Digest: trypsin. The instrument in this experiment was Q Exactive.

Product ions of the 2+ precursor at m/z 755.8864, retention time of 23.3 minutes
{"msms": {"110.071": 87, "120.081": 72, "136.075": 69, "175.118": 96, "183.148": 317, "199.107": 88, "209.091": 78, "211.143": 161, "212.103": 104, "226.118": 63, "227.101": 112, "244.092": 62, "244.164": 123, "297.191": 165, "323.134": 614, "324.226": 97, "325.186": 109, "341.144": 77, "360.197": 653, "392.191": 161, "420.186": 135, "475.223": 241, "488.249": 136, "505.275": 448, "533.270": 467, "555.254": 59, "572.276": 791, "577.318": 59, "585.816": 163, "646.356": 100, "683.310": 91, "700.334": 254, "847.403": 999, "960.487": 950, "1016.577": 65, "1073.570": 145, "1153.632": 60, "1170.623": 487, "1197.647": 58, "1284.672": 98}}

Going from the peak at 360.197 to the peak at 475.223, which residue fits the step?
It works out to 115.026, which fits asparagine (N) with deamidation (residue mass 115.027).

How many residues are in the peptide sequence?
The peptide is 14 residues long.

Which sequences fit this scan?
EPNPILFQPN(deam)GGAR 99%

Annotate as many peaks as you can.
120.08 Imm-F
175.12 y1
183.15 internal PI-CO
199.11 a2
209.09 b2-H2O
211.14 internal PI
212.10 internal PN
226.12 internal QP
227.10 b2
323.13 b3-H2O
324.23 internal PIL
325.19 internal NPI
341.14 b3
360.20 y4
420.19 b4-H2O
475.22 y5
533.27 b5-H2O
555.25 y6-NH3
572.28 y6
585.82 y11²⁺
646.36 b6-H2O
683.31 y7-NH3
700.33 y7
847.40 y8
960.49 y9
1073.57 y10
1170.62 y11
1284.67 y12